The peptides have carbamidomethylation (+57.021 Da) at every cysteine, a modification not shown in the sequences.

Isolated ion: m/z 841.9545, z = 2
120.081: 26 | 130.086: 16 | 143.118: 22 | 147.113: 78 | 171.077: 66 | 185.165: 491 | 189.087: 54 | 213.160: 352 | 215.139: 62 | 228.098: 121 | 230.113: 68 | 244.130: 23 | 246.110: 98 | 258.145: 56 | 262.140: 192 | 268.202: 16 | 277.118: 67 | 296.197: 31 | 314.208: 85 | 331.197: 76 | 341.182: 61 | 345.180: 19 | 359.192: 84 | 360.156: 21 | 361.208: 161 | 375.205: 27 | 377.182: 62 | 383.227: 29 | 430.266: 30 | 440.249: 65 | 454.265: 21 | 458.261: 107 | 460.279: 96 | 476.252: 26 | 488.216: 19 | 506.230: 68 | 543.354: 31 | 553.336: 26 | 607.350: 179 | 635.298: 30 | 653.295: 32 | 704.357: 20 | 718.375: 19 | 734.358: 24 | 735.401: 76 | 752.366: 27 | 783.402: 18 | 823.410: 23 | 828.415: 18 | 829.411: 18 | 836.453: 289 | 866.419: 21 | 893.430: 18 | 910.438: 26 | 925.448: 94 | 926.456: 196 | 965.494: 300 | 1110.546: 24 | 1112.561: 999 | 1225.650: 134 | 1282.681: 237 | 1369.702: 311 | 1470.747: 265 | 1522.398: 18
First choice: VLTSGIFETQFVVDK [0.99]
PTMs: none; Molecular formula: C78H123N17O24; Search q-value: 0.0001; Observed mass: 1681.894 Da; Order not shown by the fragments: V1-L2
Peaks accounted for: y1 +K at 147.113 | y2 +D at 262.140 | y3 +V at 361.208 | y4 +V at 460.279 | y5 +F at 607.350 | y6 +Q at 735.401 | y7 +T at 836.453 | y8 +E at 965.494 | y9 +F at 1112.561 | y10 +I at 1225.650 | y11 +G at 1282.681 | y12 +S at 1369.702 | y13 +T at 1470.747 | b2 +VL at 213.160 | b3 +T at 314.208 | b5 +SG at 458.261 | y1-17 at 130.086 | y2-18 at 244.130 | y6-17 at 718.375 | b3-18 at 296.197 | b4-18 at 383.227 | b5-18 at 440.249 | b6-18 at 553.336 | a2 at 185.165 | a5 at 430.266 | int(TS-18) at 171.077 | int(TS) at 189.087 | int(LT) at 215.139 | int(TSG-18) at 228.098 | int(TQ) at 230.113 | int(TSG) at 246.110 | int(SGI) at 258.145 | int(FE) at 277.118 | int(LTSG) at 359.192 | int(QFV) at 375.205 | int(TQF) at 377.182 | int(TQFV) at 476.252 | immonium F at 120.081

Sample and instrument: The study's record names Spodoptera frugiperda and Trichoplusia ni. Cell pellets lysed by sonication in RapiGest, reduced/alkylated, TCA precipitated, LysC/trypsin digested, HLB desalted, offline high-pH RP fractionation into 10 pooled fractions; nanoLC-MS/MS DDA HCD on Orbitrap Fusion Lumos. Conditions of this sample: strain: High Five; material: cells; extract: tryptic peptides, high pH reversed-phase prefractionated; method: MaxQuant Andromeda peak list, HCD FTMS. Enzymatic digestion was performed using trypsin. These are deconvoluted peaks, so an ion of higher charge, the precursor included, can appear at its 1+ m/z.